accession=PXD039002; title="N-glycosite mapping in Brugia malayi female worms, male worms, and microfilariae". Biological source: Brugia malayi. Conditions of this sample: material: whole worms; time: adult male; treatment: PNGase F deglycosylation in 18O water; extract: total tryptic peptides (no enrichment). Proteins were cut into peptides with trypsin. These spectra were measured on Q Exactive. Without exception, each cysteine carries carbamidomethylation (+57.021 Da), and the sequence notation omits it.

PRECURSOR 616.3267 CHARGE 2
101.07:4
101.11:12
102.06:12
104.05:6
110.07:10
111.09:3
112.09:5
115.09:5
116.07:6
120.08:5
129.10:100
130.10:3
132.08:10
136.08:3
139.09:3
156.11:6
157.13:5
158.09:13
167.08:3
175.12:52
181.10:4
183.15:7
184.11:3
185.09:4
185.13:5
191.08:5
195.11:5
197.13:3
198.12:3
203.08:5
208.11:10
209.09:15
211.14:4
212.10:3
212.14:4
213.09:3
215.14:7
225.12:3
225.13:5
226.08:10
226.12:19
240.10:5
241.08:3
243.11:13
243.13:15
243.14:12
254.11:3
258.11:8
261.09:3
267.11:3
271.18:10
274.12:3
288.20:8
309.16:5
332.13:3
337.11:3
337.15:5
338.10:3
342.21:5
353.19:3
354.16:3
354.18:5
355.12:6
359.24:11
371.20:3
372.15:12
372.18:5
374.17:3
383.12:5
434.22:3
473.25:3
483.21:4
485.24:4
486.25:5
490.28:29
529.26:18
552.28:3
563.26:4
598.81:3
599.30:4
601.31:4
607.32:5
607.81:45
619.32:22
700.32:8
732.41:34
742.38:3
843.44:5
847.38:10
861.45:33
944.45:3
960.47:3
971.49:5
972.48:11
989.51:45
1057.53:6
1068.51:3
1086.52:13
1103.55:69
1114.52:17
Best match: KNQELEMALR
Assignment confidence: secure
Lower-ranked matches: -
Formula: C51H90N16O17S
Error: -0.2 ppm
Explained intensity: 63%
Backbone bonds with an ion: 9 of 9
Protein match: BMA-MYO-3 (Bma-myo-3, A0A1P6BIP7)
Species: Brugia malayi
Observed mass: 1230.639 Da
Ion assignments: 1103.55 [y9] | 175.12 [y1] | 989.51 [y8] | 607.81 [p-NH3++] | 732.41 [y6] | 861.45 [y7] | 490.28 [y4] | 619.32 [y5] | 226.12 [b2-NH3] | 243.13 [internal EL] | 243.11 [internal NQ] | 158.09 [y1-NH3] | 1086.52 [y9-NH3] | 243.14 [b2] | 101.11 [a1] | 372.15 [internal NQE] | 102.06 [Imm-E] | 972.48 [y8-NH3] | 359.24 [y3] | 271.18 [y2-NH3] | 258.11 [internal QE] | 288.20 [y2] | 215.14 [internal EL-CO] | 104.05 [Imm-M] | 1057.53 [b9] | 185.13 [internal AL] | 486.25 [y8-H2O++] | 157.13 [internal AL-CO] | 342.21 [y3-NH3] | 372.18 [internal ELE] | 843.44 [y7-H2O] | 354.18 [b3-NH3] | 607.32 [p-H2O++] | 240.10 [internal QE-H2O] | 971.49 [y8-H2O] | 112.09 [Imm-R-NH3] | 225.13 [b2-H2O] | 203.08 [internal MA] | 101.07 [Imm-Q] | 601.31 [y5-H2O] | 485.24 [internal NQEL] | 473.25 [y4-NH3] | 354.16 [internal ELE-H2O] | 944.45 [b8] | 261.09 [internal EM] | 225.12 [internal EL-H2O] | 332.13 [internal EMA] | 742.38 [b6] | 353.19 [b3-H2O] | 374.17 [internal LEM] | 552.28 [y9++] | 371.20 [b3]